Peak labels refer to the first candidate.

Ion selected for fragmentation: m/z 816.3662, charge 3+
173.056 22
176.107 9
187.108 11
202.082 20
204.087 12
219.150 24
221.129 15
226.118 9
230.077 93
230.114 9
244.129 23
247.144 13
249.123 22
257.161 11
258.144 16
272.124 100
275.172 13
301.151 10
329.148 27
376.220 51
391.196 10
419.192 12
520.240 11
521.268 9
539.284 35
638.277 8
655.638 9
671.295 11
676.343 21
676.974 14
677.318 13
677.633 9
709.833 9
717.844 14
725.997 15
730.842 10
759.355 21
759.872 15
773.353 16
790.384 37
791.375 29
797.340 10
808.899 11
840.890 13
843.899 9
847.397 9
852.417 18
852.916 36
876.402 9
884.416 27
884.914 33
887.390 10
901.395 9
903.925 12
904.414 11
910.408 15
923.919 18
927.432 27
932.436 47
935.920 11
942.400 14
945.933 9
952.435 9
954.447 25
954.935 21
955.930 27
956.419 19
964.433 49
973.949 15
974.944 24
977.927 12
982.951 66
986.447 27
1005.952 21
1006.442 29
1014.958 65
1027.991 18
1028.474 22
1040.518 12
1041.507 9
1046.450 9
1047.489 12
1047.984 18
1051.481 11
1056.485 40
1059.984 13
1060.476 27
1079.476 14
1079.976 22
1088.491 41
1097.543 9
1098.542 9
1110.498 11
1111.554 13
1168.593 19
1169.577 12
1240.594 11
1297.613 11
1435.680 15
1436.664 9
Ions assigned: y2 275.172 | y3 376.220 | y4 539.284 | y5 676.343 | y6 790.384 | y7 927.432 | y8 1040.518 | y9 1111.554 | y10 1240.594 | y11(2+) 717.844 | y12(2+) 791.375 | y13(2+) 840.890 | y14(2+) 884.416 | y15(2+) 964.433 | y16(2+) 1014.958 | y17(2+) 1088.491 | y17(3+) 725.997 | b2 173.056 | b3 272.124 | b4 419.192 | b5 520.240 | y2-18 257.161 | y2-17 258.144 | y4-18 521.268 | y6-17 773.353 | y7-17 910.408 | y13-64(2+) 808.899 | y14-64(2+) 852.417 | y15-64(2+) 932.436 | y16-64(2+) 982.951 | y16-18(2+) 1005.952 | y16-17(2+) 1006.442 | y17-64(2+) 1056.485 | y17-18(2+) 1079.476 | y17-17(2+) 1079.976 | a3 244.129 | a4 391.196 | y14-64(2+) 13C 852.916 | y14(2+) 13C 884.914
Hits:
1) GDVFTC(cam)SVM(ox)H(cam)EALHNHYTQK | 55%
2) GDVFTC(cam)SVM(ox)HE(cam)ALHNHYTQK | 15%
3) none of these | 30%
Precursor neutral mass: 2446.077 Da

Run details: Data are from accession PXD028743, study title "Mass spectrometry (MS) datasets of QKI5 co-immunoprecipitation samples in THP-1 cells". Sample from Homo sapiens. Conditions of this sample: strain: THP-1; material: nuclear lysate; treatment: anti-QKI5 immunoprecipitation. Proteins were subjected to digestion with trypsin. Instrument: Q Exactive, HCD.